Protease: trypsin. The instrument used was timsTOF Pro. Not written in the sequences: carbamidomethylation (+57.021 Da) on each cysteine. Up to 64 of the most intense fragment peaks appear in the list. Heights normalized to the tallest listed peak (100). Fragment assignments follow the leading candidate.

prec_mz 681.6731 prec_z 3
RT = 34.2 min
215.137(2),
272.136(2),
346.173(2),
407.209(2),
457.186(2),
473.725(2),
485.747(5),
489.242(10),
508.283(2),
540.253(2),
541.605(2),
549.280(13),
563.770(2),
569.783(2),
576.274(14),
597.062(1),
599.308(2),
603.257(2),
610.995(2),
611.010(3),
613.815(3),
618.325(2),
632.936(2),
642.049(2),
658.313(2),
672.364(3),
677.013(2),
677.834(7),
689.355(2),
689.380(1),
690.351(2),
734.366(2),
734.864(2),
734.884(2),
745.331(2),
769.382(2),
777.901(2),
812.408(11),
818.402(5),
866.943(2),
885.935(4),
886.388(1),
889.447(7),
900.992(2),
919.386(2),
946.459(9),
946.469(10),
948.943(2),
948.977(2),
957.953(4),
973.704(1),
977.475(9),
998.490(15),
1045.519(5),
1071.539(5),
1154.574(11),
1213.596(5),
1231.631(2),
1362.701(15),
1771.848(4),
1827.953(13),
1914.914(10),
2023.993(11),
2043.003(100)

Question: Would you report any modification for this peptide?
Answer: None.

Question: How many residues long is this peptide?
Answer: Residue count: 19.

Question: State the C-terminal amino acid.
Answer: It is arginine (R).

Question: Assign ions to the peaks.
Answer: y4 489.242, y5 576.274, y6 689.355, y7 818.402, y8 889.447, y9 946.459, y9++ 473.725, y10 1045.519, y11 1231.631, y16++ 885.935, y18 1914.914, y18++ 957.953, b6 618.325, b8 812.408, b9 998.490, b10++ 549.280, b11 1154.574, b13++ 677.834, b14++ 734.366, b15++ 777.901, y2-NH3 272.136, y11-H2O 1213.596, y18-H2O++ 948.943, b7-NH3 658.313, b15-NH3++ 769.382, precursor 2043.003, internal PTFGH 540.253, b14++ 13C 734.864

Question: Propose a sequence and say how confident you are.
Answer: KGSPTFGHWVGAELSAENR (0.99)

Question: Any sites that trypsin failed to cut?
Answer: Yes, 1; the enzyme did not cut after K1.